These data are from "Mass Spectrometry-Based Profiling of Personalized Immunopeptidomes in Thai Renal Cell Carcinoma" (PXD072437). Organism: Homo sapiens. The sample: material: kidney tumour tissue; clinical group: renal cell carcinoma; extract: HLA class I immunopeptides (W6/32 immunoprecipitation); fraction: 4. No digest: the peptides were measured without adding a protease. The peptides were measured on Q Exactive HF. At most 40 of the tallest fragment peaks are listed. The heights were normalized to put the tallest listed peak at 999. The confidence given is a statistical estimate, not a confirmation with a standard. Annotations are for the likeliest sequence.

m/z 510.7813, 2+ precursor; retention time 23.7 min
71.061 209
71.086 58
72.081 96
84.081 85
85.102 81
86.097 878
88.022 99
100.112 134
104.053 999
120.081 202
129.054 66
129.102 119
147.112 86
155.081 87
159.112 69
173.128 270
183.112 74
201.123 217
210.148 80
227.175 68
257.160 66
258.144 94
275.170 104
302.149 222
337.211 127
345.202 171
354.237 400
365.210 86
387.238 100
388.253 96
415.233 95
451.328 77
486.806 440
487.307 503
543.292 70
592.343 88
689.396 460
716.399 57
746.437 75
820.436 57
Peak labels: y1 +K at 147.112; y2 +Q at 275.170; y3 +I at 388.253; y5 +GF at 592.343; y6 +P at 689.396; y6²⁺ at 345.202; y7 +M at 820.436; b2 +LS at 201.123; y1-H2O at 129.102; y2-H2O at 257.160; y2-NH3 at 258.144; b2-H2O at 183.112; a2 at 173.128; int PG at 155.081; int PGF at 302.149; int PGFI at 415.233; int PGFIQ at 543.292; K-NH3 immonium at 84.081; L/I immonium at 86.097; M immonium at 104.053; F immonium at 120.081
Leading candidate: LSMPGFIQK
P(correct): 99%
Theoretical neutral mass: 1019.5474 Da
Error: +0.6 ppm
Explained intensity: 62%
Backbone bonds with an ion: 6 of 8
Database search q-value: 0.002
Residues the ladder does not order: L1-S2, G5-F6